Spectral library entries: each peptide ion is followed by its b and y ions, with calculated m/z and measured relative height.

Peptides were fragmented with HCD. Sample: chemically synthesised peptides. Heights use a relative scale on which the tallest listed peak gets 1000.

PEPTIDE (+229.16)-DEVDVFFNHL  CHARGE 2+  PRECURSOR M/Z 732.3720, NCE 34
1. 269.161:730 = y(2)
2. 345.197:130 = b(1)
3. 383.204:180 = y(3)
4. 474.240:170 = b(2)
5. 530.272:80 = y(4)
6. 573.308:140 = b(3)
7. 666.825:210 = b(9)++
8. 677.341:50 = y(5)
9. 688.335:1000 = b(4)
10. 776.409:50 = y(6)
11. 787.404:810 = b(5)
12. 934.472:840 = b(6)
13. 1081.540:330 = b(7)
14. 1195.583:530 = b(8)

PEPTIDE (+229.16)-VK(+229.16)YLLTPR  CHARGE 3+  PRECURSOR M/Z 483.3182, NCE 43
1. 175.119:560 = y(1)
2. 272.172:420 = y(2)
3. 329.239:260 = b(1)
4. 343.752:410 = b(2)++
5. 373.219:100 = y(3)
6. 425.284:870 = b(3)++
7. 481.826:1000 = b(4)++
8. 486.303:140 = y(4)
9. 538.368:350 = b(5)++
10. 560.358:120 = y(7)++
11. 588.891:80 = b(6)++
12. 599.388:80 = y(5)
13. 686.497:20 = b(2)
14. 762.451:90 = y(6)
15. 849.560:30 = b(3)

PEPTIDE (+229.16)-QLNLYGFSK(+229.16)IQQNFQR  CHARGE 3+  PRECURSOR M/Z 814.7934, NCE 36
1. 120.081:339 = immonium F
2. 175.119:881 = y(1)
3. 303.178:271 = y(2)
4. 358.229:1000 = b(1)
5. 450.246:85 = y(3)
6. 471.313:390 = b(2)
7. 564.289:153 = y(4)
8. 585.356:712 = b(3)
9. 645.878:68 = y(8)++
10. 689.394:220 = y(9)++
11. 692.347:254 = y(5)
12. 698.440:593 = b(4)
13. 755.445:627 = b(9)++
14. 762.928:119 = y(10)++
15. 791.439:339 = y(11)++
16. 811.987:322 = b(10)++
17. 820.406:373 = y(6)
18. 861.503:339 = b(5)
19. 872.970:424 = y(12)++
20. 876.016:271 = b(11)++
21. 918.525:305 = b(6)
22. 929.512:356 = y(13)++
23. 933.490:373 = y(7)
24. 940.046:203 = b(12)++
25. 986.534:373 = y(14)++
26. 997.067:305 = b(13)++
27. 1043.076:678 = y(15)++
28. 1065.593:169 = b(7)
29. 1070.601:153 = b(14)++
30. 1134.631:678 = b(15)++
31. 1152.625:119 = b(8)
32. 1377.780:119 = y(9)
33. 1581.870:102 = y(11)

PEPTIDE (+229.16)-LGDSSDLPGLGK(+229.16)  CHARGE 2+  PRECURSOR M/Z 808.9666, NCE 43
1. 343.254:240 = b(1)
2. 376.276:200 = y(1)
3. 400.276:100 = b(2)
4. 433.297:360 = y(2)
5. 515.303:600 = b(3)
6. 546.381:90 = y(3)
7. 602.335:60 = b(4)
8. 603.403:110 = y(4)
9. 689.367:60 = b(5)
10. 700.456:740 = y(5)
11. 804.394:1000 = b(6)
12. 813.540:170 = y(6)
13. 917.478:160 = b(7)
14. 928.567:20 = y(7)
15. 1014.531:10 = b(8)
16. 1015.599:10 = y(8)
17. 1071.552:50 = b(9)
18. 1102.631:40 = y(9)
19. 1184.636:20 = b(10)
20. 1274.679:10 = y(11)

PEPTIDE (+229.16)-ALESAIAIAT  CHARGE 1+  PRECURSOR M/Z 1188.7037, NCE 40
1. 301.207:830 = b(1)
2. 414.291:430 = b(2)
3. 543.334:840 = b(3)
4. 630.366:1000 = b(4)
5. 701.403:850 = b(5)
6. 814.487:310 = b(6)
7. 885.524:130 = b(7)

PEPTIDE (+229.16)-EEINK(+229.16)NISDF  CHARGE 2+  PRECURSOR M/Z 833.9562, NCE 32
1. 359.213:80 = b(1)
2. 488.255:170 = b(2)
3. 536.824:80 = b(5)++
4. 593.845:360 = b(6)++
5. 601.339:80 = b(3)
6. 650.387:290 = b(7)++
7. 693.903:180 = b(8)++
8. 715.382:70 = b(4)
9. 751.417:1000 = b(9)++
10. 952.530:50 = y(6)
11. 1066.573:90 = y(7)
12. 1072.640:20 = b(5)
13. 1179.657:70 = y(8)
14. 1186.683:20 = b(6)
15. 1308.700:70 = y(9)

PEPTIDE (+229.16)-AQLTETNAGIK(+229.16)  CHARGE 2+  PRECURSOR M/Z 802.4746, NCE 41
1. 301.207:730 = b(1)
2. 376.276:690 = y(1)
3. 429.266:1000 = b(2)
4. 489.360:150 = y(2)
5. 542.350:370 = b(3)
6. 546.381:330 = y(3)
7. 617.418:210 = y(4)
8. 643.398:270 = b(4)
9. 731.461:110 = y(5)
10. 772.440:290 = b(5)
11. 832.509:150 = y(6)
12. 873.488:140 = b(6)
13. 961.552:80 = y(7)
14. 987.531:190 = b(7)
15. 1058.568:100 = b(8)
16. 1062.599:110 = y(8)
17. 1115.589:150 = b(9)
18. 1175.683:50 = y(9)
19. 1228.673:40 = b(10)
20. 1303.742:30 = y(10)

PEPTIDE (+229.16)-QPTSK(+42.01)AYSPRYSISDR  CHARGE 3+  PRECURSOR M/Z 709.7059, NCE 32
1. 175.119:940 = y(1)
2. 290.146:20 = y(2)
3. 358.229:820 = b(1)
4. 377.178:20 = y(3)
5. 407.237:30 = b(5)++
6. 442.756:90 = b(6)++
7. 490.262:30 = y(4)
8. 497.259:60 = y(8)++
9. 524.287:20 = b(7)++
10. 540.775:20 = y(9)++
11. 556.329:70 = b(3)
12. 567.803:20 = b(8)++
13. 577.294:50 = y(5)
14. 643.361:50 = b(4)
15. 694.380:110 = b(10)++
16. 740.357:70 = y(6)
17. 786.394:40 = y(13)++
18. 813.467:90 = b(5)
19. 819.428:90 = b(12)++
20. 836.918:30 = y(14)++
21. 875.970:70 = b(13)++
22. 884.504:160 = b(6)
23. 885.444:1000 = y(15)++
24. 919.486:40 = b(14)++
25. 976.999:550 = b(15)++
26. 1047.567:30 = b(7)
27. 1134.599:40 = b(8)

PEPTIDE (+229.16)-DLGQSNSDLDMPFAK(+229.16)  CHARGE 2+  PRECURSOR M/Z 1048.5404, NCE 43
1. 345.197:1000 = b(1)
2. 376.276:380 = y(1)
3. 447.313:310 = y(2)
4. 458.281:250 = b(2)
5. 515.303:300 = b(3)
6. 594.381:80 = y(3)
7. 643.361:280 = b(4)
8. 691.434:430 = y(4)
9. 730.393:100 = b(5)
10. 822.474:180 = y(5)
11. 844.436:80 = b(6)
12. 931.468:30 = b(7)
13. 937.501:30 = y(6)
14. 1046.495:200 = b(8)
15. 1050.586:20 = y(7)
16. 1159.579:30 = b(9)
17. 1274.606:180 = b(10)
18. 1405.647:20 = b(11)